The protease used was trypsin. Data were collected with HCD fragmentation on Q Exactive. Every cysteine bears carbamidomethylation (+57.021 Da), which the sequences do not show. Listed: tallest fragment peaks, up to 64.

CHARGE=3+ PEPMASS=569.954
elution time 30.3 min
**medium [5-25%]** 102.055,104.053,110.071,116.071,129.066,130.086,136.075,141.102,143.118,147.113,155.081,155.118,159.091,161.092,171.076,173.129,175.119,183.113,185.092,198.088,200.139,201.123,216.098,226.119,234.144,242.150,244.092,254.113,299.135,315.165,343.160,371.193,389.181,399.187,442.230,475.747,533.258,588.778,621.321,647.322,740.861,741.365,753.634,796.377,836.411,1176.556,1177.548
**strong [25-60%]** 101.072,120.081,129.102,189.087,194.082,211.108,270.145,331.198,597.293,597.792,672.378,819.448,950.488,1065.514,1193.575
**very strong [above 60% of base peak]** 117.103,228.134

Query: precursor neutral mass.
(m/z − 1.00728) × 3 = 1706.840 Da.

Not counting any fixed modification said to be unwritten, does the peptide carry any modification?
No, none to report.

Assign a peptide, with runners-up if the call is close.
VQSTVQDMFGRQPSK [99%]

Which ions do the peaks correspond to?
| m/z | ion |
|---|---|
| 228.134 | b2 |
| 129.102 | y1-H2O |
| 211.108 | b2-NH3 |
| 672.378 | y6 |
| 331.198 | y3 |
| 819.448 | y7 |
| 1065.514 | y9 |
| 120.081 | imm F |
| 950.488 | y8 |
| 101.072 | imm Q |
| 597.792 | y10²⁺ 13C |
| 189.087 | internal ST |
| 597.293 | y10²⁺ |
| 1193.575 | y10 |
| 147.113 | y1 |
| 173.129 | internal TV-CO |
| 741.365 | y13²⁺ 13C |
| 130.086 | y1-NH3 |
| 171.076 | internal ST-H2O |
| 244.092 | internal QD |
| 588.778 | y10-NH3²⁺ |
| 796.377 | y14-NH3²⁺ |
| 343.160 | internal VQD |
| 234.144 | y2 |
| 201.123 | internal TV |
| 1176.556 | y10-NH3 |
| 216.098 | internal QS |
| 740.861 | y13²⁺ |
| 104.053 | imm M |
| 198.088 | internal QS-H2O |
| 183.113 | internal TV-H2O |
| 161.092 | internal ST-CO |
| 226.119 | internal QP |
| 475.747 | y8²⁺ |
| 185.092 | internal PS |
| 533.258 | y9²⁺ |
| 442.230 | y4-NH3 |
| 399.187 | b4-NH3 |
| 200.139 | a2 |
| 315.165 | b3 |

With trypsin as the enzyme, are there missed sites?
The missed-cleavage count is 1, with no cut after R11.

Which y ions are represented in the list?
y1, y2, y3, y6, y7, y8, y9, y10 and y13.